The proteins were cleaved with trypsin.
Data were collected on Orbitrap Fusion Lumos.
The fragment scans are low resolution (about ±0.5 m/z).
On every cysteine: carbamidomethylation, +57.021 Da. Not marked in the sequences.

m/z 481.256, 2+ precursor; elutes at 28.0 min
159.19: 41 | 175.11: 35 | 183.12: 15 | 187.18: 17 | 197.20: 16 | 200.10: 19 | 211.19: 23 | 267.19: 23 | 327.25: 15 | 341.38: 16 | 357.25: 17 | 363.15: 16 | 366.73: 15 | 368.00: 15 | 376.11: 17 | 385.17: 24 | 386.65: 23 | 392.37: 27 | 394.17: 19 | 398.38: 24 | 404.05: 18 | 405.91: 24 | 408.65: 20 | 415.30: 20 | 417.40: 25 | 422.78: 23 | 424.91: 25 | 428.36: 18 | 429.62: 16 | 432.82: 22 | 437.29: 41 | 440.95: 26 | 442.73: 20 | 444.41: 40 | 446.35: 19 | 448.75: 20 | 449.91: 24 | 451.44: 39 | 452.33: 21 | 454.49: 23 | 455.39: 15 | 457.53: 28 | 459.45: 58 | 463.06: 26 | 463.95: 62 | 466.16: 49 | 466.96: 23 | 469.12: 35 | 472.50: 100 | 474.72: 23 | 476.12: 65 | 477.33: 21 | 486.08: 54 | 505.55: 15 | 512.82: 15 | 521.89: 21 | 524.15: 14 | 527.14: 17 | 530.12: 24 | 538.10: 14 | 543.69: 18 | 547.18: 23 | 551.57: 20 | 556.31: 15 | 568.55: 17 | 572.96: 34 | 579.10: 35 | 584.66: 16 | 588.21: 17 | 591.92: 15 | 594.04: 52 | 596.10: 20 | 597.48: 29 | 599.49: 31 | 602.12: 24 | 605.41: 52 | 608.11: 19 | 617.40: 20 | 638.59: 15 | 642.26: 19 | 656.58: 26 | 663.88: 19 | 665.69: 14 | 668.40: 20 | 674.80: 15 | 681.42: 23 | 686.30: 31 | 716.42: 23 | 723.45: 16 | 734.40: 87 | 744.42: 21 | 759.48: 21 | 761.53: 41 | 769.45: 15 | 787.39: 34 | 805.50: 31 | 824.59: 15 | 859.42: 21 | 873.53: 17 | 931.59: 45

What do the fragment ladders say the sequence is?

Precursor: m/z 481.256; charge: 2+; neutral mass: 960.497 Da.

y fragments, read from the C-terminus, starting with one water and one proton (19.018):
y1 175.11: +156.09 = R
y3 363.15: +188.04 = a gap, perhaps G + M, or S + T
y4 476.12: +112.97 = L/I
y5 605.41: +129.29 = E
y6 734.40: +128.99 = E
End of the y ladder to MH+: 227.10 = a gap, perhaps A + R, or K/Q + V, or L/I + N

b series (read from the N-terminus; start 1.007, a proton):
b 357.25: +356.24 = residues not identified by this step
b 486.08: +128.83 = E
b 599.49: +113.41 = L/I
b 686.30: +86.81 = S
b 787.39: +101.09 = T
From the last b ion to the whole peptide (MH+ - H2O): 156.10 = R

That gives [227.10]EELSTR; these steps do not settle the rest. Any L could be I.

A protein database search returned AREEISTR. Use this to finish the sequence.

227.10 Da is AR, whose residues add up to 227.138.
Total: 960.499 Da calculated, 960.497 Da from the precursor.

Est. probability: 99%
Identified fragments:
175.11 y1
200.10 a2
211.19 b2-NH3
357.25 b3
363.15 y3
472.50 parent-H2O++
476.12 y4
486.08 b4
599.49 b5
605.41 y5
668.40 b6-H2O
686.30 b6
734.40 y6
769.45 b7-H2O
787.39 b7